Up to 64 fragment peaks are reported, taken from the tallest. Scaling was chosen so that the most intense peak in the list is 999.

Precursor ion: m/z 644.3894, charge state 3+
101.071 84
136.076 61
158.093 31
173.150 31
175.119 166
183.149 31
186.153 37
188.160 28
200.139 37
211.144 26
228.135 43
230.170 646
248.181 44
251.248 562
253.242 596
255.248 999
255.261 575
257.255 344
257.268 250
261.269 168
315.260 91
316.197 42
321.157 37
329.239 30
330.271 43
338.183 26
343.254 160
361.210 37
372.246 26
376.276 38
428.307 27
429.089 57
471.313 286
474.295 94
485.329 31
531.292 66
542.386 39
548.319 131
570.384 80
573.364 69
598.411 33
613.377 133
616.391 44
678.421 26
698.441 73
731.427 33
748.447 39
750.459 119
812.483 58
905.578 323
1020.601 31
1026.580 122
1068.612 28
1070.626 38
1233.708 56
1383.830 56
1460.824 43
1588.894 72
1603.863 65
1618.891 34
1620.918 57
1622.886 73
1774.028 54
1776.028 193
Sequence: (tmt)-LQVQNVDK(tmt)PLYR
Assignment confidence: very high
Runners-up: none
Explained intensity: 34%
Bond coverage: 10 of 11
Protein: Mitochondrial basic amino acids transporter (A0A3Q2D4B2)
Taxon: Cyprinodon variegatus
Measured neutral mass: 1930.146 Da
Peak identities:
101.071 84 imm Q
136.076 61 imm Y
158.093 31 y1-17
173.150 31 none
175.119 166 y1
183.149 31 none
186.153 37 none
188.160 28 none
200.139 37 none
211.144 26 none
228.135 43 none
230.170 646 cleaved tag
248.181 44 none
251.248 562 none
253.242 596 none
255.248 999 none
255.261 575 none
257.255 344 none
257.268 250 none
261.269 168 none
315.260 91 a1
316.197 42 none
321.157 37 y2-17
329.239 30 none
330.271 43 none
338.183 26 y2
343.254 160 b1
361.210 37 none
372.246 26 none
376.276 38 none
428.307 27 none
429.089 57 none
471.313 286 b2
474.295 94 none
485.329 31 none
531.292 66 y4-17
542.386 39 a3
548.319 131 y4
570.384 80 b3
573.364 69 none
598.411 33 none
613.377 133 none
616.391 44 none
678.421 26 none
698.441 73 b4
731.427 33 none
748.447 39 none
750.459 119 none
812.483 58 b5
905.578 323 y5
1020.601 31 y6
1026.580 122 b7
1068.612 28 none
1070.626 38 none
1233.708 56 y8
1383.830 56 b8
1460.824 43 none
1588.894 72 y11
1603.863 65 none
1618.891 34 none
1620.918 57 none
1622.886 73 none
1774.028 54 none
1776.028 193 none

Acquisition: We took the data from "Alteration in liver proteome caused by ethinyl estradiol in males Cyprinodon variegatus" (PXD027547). The specimen is from Cyprinodon variegatus. Experimental condition: run type: fraction series; material: liver; sex: male; TMT mix: 5 ethinyl estradiol 100 ng/L pools and 5 solvent control (DMSO) pools; time: 7 days exposure. Enzyme used for proteolysis: trypsin. The instrument used was LTQ Orbitrap Elite.